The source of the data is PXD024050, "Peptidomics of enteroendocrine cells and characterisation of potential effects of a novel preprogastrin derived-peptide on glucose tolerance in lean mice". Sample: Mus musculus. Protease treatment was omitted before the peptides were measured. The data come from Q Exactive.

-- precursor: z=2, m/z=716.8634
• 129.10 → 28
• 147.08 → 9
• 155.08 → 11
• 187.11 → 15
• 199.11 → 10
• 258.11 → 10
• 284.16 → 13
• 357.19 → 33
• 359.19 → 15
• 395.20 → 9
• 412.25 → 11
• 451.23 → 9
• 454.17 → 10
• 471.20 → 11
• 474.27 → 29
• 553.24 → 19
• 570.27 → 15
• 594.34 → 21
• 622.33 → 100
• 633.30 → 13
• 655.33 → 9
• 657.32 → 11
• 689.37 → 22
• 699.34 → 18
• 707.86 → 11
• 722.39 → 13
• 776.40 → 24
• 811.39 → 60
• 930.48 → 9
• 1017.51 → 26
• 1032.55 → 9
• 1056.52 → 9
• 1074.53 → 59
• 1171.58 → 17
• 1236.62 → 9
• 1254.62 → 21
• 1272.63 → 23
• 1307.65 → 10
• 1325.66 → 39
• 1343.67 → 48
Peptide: AERPPAPGPGSGPTAA (99%)
Calculated mass: 1431.7106 Da | Precursor mass error: +1.1 ppm | Intensity explained: 65% | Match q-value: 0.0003 | Protein match: Putative adenosylhomocysteinase 3 (Ahcyl2, Q68FL4) | Neutral mass: 1431.712 Da | Order not shown by the fragments: A1-R3, P4-A6, P7-G8, P9-G10
What each peak is:
155.08  internal-PG
199.11  internal-PT
357.19  b3
359.19  y4
594.34  a6
622.33  b6
657.32  y8
707.86  prec-H2O++
776.40  b8
811.39  y10
930.48  b10
1017.51  b11
1056.52  b12-H2O
1074.53  b12
1171.58  b13
1254.62  b14-H2O
1272.63  b14
1325.66  b15-H2O
1343.67  b15